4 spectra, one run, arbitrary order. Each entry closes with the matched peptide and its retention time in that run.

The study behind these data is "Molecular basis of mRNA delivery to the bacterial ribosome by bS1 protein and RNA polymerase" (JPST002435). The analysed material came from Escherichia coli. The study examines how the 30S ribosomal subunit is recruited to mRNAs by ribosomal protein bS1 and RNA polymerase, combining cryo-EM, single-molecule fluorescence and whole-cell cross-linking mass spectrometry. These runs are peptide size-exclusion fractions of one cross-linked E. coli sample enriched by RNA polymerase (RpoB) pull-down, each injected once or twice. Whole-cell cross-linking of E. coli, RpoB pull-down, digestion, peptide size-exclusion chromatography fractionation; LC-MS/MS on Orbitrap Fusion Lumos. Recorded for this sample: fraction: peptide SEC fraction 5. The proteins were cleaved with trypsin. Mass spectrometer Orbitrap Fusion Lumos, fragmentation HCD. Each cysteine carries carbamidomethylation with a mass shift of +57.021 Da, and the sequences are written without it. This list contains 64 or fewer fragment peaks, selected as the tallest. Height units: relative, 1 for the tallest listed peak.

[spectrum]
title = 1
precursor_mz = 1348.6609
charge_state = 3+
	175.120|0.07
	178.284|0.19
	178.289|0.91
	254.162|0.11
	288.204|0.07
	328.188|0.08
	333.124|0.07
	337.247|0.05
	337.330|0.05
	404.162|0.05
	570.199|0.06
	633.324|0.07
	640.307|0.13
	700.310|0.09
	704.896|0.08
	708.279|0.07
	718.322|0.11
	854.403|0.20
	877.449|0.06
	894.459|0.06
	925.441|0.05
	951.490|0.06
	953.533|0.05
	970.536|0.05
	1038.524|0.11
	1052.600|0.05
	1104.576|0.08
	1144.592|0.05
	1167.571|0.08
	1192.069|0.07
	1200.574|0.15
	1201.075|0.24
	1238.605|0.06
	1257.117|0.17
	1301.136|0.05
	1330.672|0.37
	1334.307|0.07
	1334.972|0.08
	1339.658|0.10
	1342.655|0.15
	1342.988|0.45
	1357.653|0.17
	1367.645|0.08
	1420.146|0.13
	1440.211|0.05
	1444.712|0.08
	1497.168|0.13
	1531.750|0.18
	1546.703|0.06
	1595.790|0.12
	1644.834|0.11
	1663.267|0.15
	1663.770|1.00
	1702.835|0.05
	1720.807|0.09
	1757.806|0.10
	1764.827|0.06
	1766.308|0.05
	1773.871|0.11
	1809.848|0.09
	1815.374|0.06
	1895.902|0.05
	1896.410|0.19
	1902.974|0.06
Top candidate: RPPSSDVDAIEAENFESGGALKEISNPENLMLSEELR
Probability: 99%
Labelled peaks: 175.120 is y1, 288.204 is y2, 633.324 is y5, 877.449 is y7, 1104.576 is y9, 1330.672 is y11, 1444.712 is y12, 1531.750 is y13, 1644.834 is y14, 1773.871 is y15, 951.490 is y16^2, 1595.790 is y29^2, 1702.835 is y31^2, 1895.902 is y35^2, 254.162 is b2, 640.307 is b6, 854.403 is b8, 925.441 is b9, 1038.524 is b10, 1167.571 is b11, 1238.605 is b12, 1367.645 is b13, 1757.806 is b16, 1200.574 is b23^2, 1257.117 is b24^2, 1357.653 is b26^2, 1192.069 is b23-NH3^2, 1339.658 is a13, 1342.655 is parent-H2O^3, 1342.988 is parent-NH3^3, 1201.075 is b23^2 isotope, 1896.410 is y35^2 isotope
RT (min): 48.9

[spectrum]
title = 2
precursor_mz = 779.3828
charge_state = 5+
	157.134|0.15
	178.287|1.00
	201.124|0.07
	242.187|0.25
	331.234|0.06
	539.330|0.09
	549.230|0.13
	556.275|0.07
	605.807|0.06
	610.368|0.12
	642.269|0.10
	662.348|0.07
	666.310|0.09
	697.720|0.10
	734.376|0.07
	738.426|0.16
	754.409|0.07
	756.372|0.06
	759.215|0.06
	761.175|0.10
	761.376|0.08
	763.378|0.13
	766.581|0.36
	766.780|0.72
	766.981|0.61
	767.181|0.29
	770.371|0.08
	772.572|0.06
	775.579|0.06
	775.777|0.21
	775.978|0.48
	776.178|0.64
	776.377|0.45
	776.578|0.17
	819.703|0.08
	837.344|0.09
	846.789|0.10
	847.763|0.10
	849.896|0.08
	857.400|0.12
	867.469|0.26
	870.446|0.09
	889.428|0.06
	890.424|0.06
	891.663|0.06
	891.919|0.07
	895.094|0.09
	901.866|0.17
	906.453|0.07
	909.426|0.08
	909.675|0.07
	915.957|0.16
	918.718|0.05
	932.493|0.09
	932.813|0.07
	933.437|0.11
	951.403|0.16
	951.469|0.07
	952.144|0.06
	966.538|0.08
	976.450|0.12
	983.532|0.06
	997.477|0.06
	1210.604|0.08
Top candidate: M(+15.99)SM(+15.99)GHEVVGHWFNEEVKENLALLDEVEQAAHALK
Probability: 98%
Labelled peaks: 331.234 is y3, 539.330 is y5, 610.368 is y6, 738.426 is y7, 867.469 is y8, 966.538 is y9, 1210.604 is y11, 605.807 is y11^2, 662.348 is y12^2, 754.409 is y14^2, 932.493 is y17^2, 697.720 is y19^3, 932.813 is y24^3, 549.230 is b10^2, 642.269 is b11^2, 837.344 is b14^2, 901.866 is b15^2, 951.403 is b16^2, 819.703 is b21^3, 857.400 is b22^3, 895.094 is b23^3, 933.437 is b24^3, 976.450 is b25^3, 242.187 is y2-H2O, 766.581 is parent-CH4SO^5, 775.777 is parent-H2O^5, 775.978 is parent-NH3^5, 766.780 is parent-CH4SO^5 isotope, 766.981 is parent-CH4SO^5 2nd isotope, 767.181 is parent-CH4SO^5 3rd isotope, 776.178 is parent-NH3^5 isotope, 776.377 is parent-NH3^5 2nd isotope, 776.578 is parent-NH3^5 3rd isotope
RT (min): 58.9

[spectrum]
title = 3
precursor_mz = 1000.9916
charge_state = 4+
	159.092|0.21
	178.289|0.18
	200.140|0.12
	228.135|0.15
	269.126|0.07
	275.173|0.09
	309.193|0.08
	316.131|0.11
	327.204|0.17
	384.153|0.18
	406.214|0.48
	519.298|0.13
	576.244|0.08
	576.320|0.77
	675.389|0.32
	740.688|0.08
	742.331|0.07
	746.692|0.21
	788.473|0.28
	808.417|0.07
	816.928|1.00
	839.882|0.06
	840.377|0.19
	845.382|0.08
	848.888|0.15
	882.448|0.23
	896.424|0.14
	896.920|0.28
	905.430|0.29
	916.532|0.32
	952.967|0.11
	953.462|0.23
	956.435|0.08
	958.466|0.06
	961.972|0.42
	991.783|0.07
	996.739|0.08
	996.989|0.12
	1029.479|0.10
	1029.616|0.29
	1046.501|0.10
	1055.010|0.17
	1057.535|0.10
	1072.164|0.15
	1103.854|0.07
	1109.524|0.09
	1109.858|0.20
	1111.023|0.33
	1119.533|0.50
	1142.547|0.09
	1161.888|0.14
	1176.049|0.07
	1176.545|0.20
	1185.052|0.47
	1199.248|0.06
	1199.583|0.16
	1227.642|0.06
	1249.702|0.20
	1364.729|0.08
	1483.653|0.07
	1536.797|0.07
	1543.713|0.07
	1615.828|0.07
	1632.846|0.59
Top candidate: QVVPDYEHLHDAYELLWEMPGNDGYLQLVGIMQK
Probability: 99%
Labelled peaks: 275.173 is y2, 406.214 is y3, 519.298 is y4, 576.320 is y5, 675.389 is y6, 788.473 is y7, 916.532 is y8, 1029.616 is y9, 1249.702 is y11, 1364.729 is y12, 1632.846 is y15, 816.928 is y15^2, 882.448 is y16^2, 228.135 is b2, 327.204 is b3, 848.888 is b14^2, 905.430 is b15^2, 961.972 is b16^2, 1055.010 is b17^2, 1119.533 is b18^2, 746.692 is b18^3, 1185.052 is b19^2, 1109.524 is b28^3, 1142.547 is b29^3, 1199.248 is b31^3, 1615.828 is y15-NH3, 808.417 is y15-NH3^2, 309.193 is b3-H2O, 839.882 is b14-H2O^2, 840.377 is b14-NH3^2, 896.424 is b15-H2O^2, 896.920 is b15-NH3^2, 952.967 is b16-H2O^2, 953.462 is b16-NH3^2, 1046.501 is b17-NH3^2, 1111.023 is b18-NH3^2, 1176.049 is b19-H2O^2, 1176.545 is b19-NH3^2, 200.140 is a2, 996.739 is parent-NH3^4, 269.126 is internal PGN, 316.131 is internal WE, 384.153 is internal PGND, 159.092 is imm W, 996.989 is parent-NH3^4 isotope, 1109.858 is b28^3 isotope, 1199.583 is b31^3 isotope
RT (min): 83.3

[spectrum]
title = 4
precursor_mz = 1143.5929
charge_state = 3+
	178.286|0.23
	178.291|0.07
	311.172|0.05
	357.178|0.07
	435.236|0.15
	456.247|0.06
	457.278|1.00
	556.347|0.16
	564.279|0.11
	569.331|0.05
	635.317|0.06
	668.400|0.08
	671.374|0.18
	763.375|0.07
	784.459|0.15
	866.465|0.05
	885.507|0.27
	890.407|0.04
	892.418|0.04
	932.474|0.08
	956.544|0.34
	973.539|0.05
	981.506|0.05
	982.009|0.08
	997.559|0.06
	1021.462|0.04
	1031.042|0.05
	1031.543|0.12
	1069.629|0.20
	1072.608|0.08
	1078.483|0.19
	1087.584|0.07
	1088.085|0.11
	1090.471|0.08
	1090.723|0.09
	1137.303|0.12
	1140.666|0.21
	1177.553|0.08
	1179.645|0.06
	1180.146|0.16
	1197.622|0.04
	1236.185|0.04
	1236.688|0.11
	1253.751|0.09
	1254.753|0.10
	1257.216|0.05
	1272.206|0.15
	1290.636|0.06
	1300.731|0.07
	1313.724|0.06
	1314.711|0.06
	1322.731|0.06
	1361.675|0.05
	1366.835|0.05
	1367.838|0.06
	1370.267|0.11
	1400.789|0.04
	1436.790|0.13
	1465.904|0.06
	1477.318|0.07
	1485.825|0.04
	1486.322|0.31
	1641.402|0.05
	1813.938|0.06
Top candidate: DIQVLVSELSMVEATPELLALVGEEGAAEPYR
Probability: 99%
Labelled peaks: 435.236 is y3, 564.279 is y4, 635.317 is y5, 763.375 is y7, 892.418 is y8, 1021.462 is y9, 1078.483 is y10, 1177.553 is y11, 1290.636 is y12, 1361.675 is y13, 1813.938 is y17, 357.178 is b3, 456.247 is b4, 569.331 is b5, 668.400 is b6, 997.559 is b9, 1314.711 is b12, 866.465 is b8-H2O, 1197.622 is b11-H2O
RT (min): 101.0